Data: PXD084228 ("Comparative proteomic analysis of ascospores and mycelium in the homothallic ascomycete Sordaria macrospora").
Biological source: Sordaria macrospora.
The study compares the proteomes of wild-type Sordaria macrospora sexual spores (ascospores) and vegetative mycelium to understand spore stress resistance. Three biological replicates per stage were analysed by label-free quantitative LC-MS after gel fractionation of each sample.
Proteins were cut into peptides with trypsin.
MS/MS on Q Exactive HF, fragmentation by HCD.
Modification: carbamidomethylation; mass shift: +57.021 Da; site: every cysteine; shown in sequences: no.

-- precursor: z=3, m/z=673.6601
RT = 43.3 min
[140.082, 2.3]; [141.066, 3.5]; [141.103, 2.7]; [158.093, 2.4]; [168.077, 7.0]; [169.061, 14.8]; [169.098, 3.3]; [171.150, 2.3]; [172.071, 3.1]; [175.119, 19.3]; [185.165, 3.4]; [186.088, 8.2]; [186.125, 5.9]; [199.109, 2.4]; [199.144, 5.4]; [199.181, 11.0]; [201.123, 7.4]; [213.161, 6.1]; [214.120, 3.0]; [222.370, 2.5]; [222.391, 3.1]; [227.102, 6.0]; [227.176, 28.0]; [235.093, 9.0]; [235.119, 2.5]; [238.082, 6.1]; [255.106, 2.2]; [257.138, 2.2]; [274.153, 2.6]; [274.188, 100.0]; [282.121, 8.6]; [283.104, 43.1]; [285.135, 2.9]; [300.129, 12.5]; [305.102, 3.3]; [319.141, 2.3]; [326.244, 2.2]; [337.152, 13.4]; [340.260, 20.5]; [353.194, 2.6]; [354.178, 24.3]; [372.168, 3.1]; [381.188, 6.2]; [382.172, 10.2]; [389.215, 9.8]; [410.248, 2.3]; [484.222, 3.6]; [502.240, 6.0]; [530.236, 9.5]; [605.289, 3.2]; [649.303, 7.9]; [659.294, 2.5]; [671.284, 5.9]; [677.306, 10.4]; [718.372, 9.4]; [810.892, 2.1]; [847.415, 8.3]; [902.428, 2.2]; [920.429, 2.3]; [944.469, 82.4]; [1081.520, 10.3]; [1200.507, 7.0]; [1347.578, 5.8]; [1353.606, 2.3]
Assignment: QGNVFGTSFHPELTDDVR - almost certain, 99%
Monoisotopic mass: 2017.9494 Da | Precursor error: +4.5 ppm | Explained intensity: 63% | Backbone bonds with an ion: 11 of 17 | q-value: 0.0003 | Taxon: Sordaria macrospora | Observed mass: 2017.958 Da | Order not shown by the fragments: Q1-G2, F5-F9, T14-D15
Annotation: 158.093 (a2) | 168.077 (b2-18) | 169.061 (b2-17) | 172.071 (internal GN) | 175.119 (y1) | 186.088 (b2) | 186.125 (internal NV-28) | 199.109 (internal PE-28) | 214.120 (internal NV) | 227.102 (internal PE) | 235.119 (internal HP) | 257.138 (internal FH-28) | 274.188 (y2) | 282.121 (b3-18) | 283.104 (b3-17) | 285.135 (internal FH) | 300.129 (b3) | 372.168 (internal SFH) | 381.188 (b4-18) | 382.172 (b4-17) | 389.215 (y3) | 605.289 (y5) | 671.284 (internal PELTDD) | 718.372 (y6) | 810.892 (y14^2+) | 847.415 (y7) | 920.429 (b9-18) | 944.469 (y8) | 1081.520 (y9)